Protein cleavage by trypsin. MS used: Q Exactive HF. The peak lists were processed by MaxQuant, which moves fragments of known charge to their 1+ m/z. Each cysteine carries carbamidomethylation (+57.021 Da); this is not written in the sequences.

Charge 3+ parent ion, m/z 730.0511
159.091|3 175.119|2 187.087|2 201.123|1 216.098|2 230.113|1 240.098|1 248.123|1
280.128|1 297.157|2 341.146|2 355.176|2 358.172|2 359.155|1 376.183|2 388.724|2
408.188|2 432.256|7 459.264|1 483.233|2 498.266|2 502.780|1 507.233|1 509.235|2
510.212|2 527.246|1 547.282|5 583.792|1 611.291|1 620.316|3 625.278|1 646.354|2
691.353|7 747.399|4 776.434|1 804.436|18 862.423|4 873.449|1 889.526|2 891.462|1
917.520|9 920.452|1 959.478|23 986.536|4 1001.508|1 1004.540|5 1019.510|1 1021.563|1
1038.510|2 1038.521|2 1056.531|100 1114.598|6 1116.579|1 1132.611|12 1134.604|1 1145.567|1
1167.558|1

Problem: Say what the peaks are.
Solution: 175.12 y1 +R | 432.26 y4 +GSL | 547.28 y5 +N[Deamidated] | 646.35 y6 +V | 747.40 y7 +T | 862.42 y8 +D | 959.48 y9 +P | 1056.53 y10 +P | 507.23 b6 | 620.32 b7 +L | 691.35 b8 +A | 804.44 b9 +I | 917.52 b10 +L | 459.26 b10 2+ | 502.78 b11 2+ +S | 1132.61 b12 +Q | 1038.52 y10-H2O | 1167.56 y11-NH3 | 583.79 y11-H2O 2+ | 986.54 b11-H2O | 1114.60 b12-H2O | 889.53 a10 | 201.12 internal-LS | 216.10 internal-SQ | 359.16 internal-VN[Deamidated]GS | 625.28 internal-PPDTVN[Deamidated]

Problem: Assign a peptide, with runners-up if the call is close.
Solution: GGGPTHLAILSQPPDTVN[Deamidated]GSLR
How sure: almost certain
Also possible: none in contention